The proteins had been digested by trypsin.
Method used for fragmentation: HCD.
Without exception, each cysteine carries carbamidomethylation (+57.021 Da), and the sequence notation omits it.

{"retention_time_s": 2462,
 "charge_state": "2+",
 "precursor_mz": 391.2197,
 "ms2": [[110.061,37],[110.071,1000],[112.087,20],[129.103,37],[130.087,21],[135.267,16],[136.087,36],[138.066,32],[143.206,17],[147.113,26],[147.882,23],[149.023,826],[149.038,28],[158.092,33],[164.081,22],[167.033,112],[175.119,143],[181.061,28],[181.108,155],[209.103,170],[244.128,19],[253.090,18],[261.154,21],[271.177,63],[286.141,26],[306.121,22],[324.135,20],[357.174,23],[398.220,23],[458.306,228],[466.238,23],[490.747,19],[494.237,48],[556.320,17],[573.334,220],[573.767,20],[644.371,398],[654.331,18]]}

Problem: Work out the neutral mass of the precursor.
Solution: Take the m/z, subtract 1.00728, multiply what remains by 2, and you get 780.425 Da.

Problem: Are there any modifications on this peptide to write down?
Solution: No, none.

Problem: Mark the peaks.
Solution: 175.119 y1, 458.306 y4, 573.334 y5, 644.371 y6, 209.103 b2, 494.237 b5, 158.092 y1-NH3, 271.177 y2-NH3, 306.121 b3-H2O, 181.108 a2, 466.238 a5, 286.141 internal DGL, 357.174 internal ADGL, 110.071 imm H, 112.087 imm R-NH3

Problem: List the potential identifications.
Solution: HADGLLR
Certainty: confident, 99%